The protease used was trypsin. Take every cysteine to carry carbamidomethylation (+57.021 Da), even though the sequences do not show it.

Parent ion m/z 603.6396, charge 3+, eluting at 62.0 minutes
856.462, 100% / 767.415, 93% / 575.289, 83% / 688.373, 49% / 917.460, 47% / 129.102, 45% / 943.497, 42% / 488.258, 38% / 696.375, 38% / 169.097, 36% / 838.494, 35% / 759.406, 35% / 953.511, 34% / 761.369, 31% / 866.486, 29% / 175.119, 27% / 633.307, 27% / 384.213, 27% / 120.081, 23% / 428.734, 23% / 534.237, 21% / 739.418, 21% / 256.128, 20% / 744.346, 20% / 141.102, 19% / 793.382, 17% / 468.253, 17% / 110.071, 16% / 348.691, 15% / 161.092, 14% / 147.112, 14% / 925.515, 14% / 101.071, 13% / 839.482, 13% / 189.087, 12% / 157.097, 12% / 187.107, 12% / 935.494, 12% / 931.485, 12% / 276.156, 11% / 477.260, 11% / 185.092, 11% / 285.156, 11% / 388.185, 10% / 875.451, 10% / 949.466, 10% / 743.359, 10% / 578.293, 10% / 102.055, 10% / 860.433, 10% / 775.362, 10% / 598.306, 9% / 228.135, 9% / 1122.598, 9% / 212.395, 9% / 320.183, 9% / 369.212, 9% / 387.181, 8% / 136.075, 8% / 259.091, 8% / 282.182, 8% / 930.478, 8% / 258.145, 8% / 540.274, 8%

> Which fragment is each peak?
m/z 147.112: y1
m/z 276.156: y2
m/z 534.237: y4
m/z 633.307: y5
m/z 761.369: y6
m/z 860.433: y7
m/z 917.460: y8
m/z 189.087: b2
m/z 578.293: b5
m/z 793.382: b7
m/z 949.466: b9
m/z 129.102: y1-H2O
m/z 258.145: y2-H2O
m/z 387.181: y3-H2O
m/z 743.359: y6-H2O
m/z 744.346: y6-NH3
m/z 775.362: b7-H2O
m/z 388.185: b7-H2O^2
m/z 161.092: a2
m/z 285.156: int GVQ
m/z 101.071: imm Q
m/z 102.055: imm E
m/z 120.081: imm F

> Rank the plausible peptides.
{"TSNKFQSVGVQVEEEK": "near certain"}